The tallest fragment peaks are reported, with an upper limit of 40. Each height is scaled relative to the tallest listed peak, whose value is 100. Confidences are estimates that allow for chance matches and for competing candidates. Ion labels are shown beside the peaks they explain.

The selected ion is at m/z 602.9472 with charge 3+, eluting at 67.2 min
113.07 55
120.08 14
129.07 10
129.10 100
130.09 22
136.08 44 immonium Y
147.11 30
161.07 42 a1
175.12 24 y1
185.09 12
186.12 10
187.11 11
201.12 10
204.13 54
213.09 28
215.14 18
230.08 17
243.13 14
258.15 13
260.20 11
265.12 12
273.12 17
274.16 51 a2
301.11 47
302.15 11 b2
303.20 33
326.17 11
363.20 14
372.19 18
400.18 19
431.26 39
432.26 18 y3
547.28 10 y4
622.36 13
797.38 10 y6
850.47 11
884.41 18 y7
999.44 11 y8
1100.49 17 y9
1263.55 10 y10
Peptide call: [Carbamidomethyl]-MLLEYTDSSYDEKR 55%; else M[Carbamidomethyl]LLEYTDSSYDEKR 10%; else none of these 35%
Positional isomers that this scan does not fully resolve.
Precursor neutral mass: 1805.820 Da

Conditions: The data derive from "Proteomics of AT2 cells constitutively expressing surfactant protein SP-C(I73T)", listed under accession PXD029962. The specimen is from Mus musculus. Sample conditions: strain: C57BL/6J; material: isolated lung alveolar type 2 cells; genotype: wild type (WT/CreERT). The proteins were cleaved with trypsin. Note that the data were acquired on Q Exactive HF with HCD fragmentation.